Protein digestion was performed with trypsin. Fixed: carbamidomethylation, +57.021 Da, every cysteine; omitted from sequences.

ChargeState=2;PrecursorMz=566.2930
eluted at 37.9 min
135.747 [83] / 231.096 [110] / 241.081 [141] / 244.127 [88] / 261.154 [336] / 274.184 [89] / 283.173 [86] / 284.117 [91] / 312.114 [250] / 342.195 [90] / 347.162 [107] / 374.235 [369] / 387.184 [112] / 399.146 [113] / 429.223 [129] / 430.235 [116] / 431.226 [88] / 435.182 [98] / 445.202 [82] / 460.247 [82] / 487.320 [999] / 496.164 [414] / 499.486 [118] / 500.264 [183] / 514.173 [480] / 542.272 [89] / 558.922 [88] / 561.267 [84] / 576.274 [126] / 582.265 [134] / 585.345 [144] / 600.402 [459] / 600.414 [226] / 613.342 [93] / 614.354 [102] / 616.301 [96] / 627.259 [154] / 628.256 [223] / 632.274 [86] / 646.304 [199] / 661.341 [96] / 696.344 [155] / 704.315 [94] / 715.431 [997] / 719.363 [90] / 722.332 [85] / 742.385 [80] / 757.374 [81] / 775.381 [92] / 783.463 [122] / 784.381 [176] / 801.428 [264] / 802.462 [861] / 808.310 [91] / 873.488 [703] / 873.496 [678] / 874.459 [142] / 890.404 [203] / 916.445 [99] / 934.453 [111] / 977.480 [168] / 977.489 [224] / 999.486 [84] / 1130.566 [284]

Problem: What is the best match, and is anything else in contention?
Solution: EEASDLLLNK (confident, 99%)

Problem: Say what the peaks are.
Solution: y_4 = 487.320; y_6 = 715.431; y_7 = 802.462; y_8 = 873.496; b_5-H2O = 514.173; y_5 = 600.402; y_3 = 374.235; y_2 = 261.154; b_3-H2O = 312.114; b_6-H2O = 627.259; b_2-H2O = 241.081; b_4-H2O = 399.146; int. ASDL = 387.184; a_2 = 231.096; y_2-NH3 = 244.127

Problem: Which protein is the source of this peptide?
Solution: Unconventional myosin-Ie (MYO1E, Q12965), residues 720 to 729.

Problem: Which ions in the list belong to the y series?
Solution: y2, y3, y4, y5, y6, y7 and y8.